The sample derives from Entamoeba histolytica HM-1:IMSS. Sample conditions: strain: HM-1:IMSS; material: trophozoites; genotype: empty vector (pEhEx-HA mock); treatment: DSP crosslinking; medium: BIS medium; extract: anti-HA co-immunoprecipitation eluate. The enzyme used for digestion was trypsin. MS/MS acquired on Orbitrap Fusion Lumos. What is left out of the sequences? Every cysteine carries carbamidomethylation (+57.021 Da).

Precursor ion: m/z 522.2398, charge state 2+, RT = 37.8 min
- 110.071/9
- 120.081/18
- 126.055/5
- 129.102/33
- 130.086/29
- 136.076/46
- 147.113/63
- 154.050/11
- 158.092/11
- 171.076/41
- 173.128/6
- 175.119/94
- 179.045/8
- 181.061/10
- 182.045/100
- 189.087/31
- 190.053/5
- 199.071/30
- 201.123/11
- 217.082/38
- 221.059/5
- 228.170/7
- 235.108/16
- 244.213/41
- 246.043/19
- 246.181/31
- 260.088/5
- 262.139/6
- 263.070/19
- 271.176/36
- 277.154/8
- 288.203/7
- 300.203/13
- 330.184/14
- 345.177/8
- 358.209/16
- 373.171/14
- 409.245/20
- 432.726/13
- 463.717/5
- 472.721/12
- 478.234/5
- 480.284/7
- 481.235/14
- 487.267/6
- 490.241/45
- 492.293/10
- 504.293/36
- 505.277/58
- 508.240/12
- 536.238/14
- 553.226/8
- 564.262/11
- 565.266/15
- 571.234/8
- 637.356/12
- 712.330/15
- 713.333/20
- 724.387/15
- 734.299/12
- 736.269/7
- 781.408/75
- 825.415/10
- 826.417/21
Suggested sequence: DM(ox)GSDLYVK
Reliability: 99%
Lower-ranked matches: nothing close
Mods: oxidation on M2
Error: +0.9 ppm
Share of listed intensity explained: 34%
Backbone bonds with an ion: 6 of 8
Protein's organism: Entamoeba histolytica
Measured neutral mass: 1042.465 Da
Order taken from the database: D1-M2, D5-L6
Peak annotations:
| m/z | ion |
|---|---|
| 781.408 | y7 |
| 147.113 | y1 |
| 136.076 | immonium Y |
| 490.241 | parent-CH4SO²⁺ |
| 129.102 | y1-H2O |
| 246.181 | y2 |
| 199.071 | b2-CH4SO |
| 130.086 | y1-NH3 |
| 409.245 | y3 |
| 263.070 | b2 |
| 724.387 | y6 |
| 373.171 | int GSDL |
| 637.356 | y5 |
| 734.299 | b7-CH4SO |
| 571.234 | b6-CH4SO |
| 228.170 | y2-H2O |
| 260.088 | int GSD |